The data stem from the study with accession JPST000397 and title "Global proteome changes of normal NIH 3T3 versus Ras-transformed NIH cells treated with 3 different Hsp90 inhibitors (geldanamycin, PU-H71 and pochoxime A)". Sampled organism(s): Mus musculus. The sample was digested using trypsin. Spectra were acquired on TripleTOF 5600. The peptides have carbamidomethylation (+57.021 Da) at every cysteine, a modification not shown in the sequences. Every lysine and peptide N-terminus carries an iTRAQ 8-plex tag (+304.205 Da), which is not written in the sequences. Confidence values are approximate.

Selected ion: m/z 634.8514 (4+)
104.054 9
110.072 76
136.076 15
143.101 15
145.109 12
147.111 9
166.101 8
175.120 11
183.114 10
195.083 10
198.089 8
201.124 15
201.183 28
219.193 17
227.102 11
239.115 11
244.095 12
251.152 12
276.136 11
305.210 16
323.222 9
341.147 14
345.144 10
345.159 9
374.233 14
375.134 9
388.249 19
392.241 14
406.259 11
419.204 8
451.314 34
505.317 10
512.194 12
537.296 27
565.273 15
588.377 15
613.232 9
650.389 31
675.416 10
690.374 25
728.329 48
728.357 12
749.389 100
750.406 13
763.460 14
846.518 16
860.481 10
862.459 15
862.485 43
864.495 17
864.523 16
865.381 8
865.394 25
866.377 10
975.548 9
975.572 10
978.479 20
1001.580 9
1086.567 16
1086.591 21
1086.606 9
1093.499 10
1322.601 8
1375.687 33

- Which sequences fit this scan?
  SLEDLIFQSLPENASHK
Chance of being right: 99%

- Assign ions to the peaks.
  {"immonium H": 110.072, "whole tag": 305.210, "int(PEN)": 341.147, "b1": 392.241, "y1": 451.314, "y2": 588.377, "y3": 675.416, "b4": 749.389, "y5": 860.481, "b5": 862.485, "b6": 975.572, "y7": 1086.591}

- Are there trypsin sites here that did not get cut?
  No.

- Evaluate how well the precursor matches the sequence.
  Against the calculated m/z of 634.8521, the error is -1.2 ppm.